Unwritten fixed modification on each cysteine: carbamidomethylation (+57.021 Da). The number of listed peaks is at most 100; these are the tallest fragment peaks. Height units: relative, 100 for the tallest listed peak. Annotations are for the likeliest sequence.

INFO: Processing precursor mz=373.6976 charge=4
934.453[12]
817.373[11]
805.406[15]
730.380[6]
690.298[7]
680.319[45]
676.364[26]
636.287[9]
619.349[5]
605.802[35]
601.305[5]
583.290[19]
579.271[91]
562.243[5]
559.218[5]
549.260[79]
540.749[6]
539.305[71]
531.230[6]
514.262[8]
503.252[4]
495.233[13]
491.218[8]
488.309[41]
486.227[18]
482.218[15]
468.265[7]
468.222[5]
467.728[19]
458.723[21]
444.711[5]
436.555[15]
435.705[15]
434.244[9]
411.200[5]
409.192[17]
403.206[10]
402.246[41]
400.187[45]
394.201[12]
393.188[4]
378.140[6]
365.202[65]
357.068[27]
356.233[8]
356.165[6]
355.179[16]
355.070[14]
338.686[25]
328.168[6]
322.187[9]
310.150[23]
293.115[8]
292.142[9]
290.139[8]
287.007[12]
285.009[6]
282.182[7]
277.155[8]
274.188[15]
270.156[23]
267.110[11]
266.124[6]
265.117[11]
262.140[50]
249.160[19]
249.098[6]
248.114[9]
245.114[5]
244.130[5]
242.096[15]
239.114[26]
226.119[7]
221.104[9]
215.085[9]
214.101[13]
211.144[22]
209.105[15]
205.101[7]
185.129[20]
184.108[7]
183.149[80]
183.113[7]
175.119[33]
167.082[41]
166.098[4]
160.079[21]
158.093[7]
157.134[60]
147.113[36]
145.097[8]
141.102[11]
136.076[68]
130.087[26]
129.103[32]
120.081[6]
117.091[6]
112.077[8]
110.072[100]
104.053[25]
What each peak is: y1 +R 175.119 | y2 +V 274.188 | y3 +Q 402.246 | y4 +H 539.305 | y4^2 270.156 | y5 +H 676.364 | y5^2 338.686 | y6 +E 805.406 | y6^2 403.206 | y7 +E 934.453 | y7^2 467.728 | y8^2 +Y 549.260 | y9^2 +L 605.802 | y10^3 +P 436.555 | b2 +IA 185.129 | b3 +P 282.182 | y1-NH3 158.093 | y6-H2O^2 394.201 | y7-H2O^2 458.723 | y8-NH3^2 540.749 | a2 157.134 | int(PLYE) 503.252 | int(YEEH) 559.218 | Imm-H 110.072 | Imm-Y 136.076
Leading candidate: IAPLYEEHHQVR (confidence 0.55); IAPIYEEHHQVR (confidence 0.40)
These differ only by I and L, which have the same mass.
Observed mass: 1490.761 Da
Probable second peptide in the scan: MTAHTPCFR, 3+, precursor 374.17. Ions: y2 322.187 | y3 482.218 | y4 579.271 | y5 680.319 | y6 817.373

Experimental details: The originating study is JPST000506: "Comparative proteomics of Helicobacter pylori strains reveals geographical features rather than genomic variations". Sample conditions: organism: Helicobacter pylori. Digestion protease: trypsin.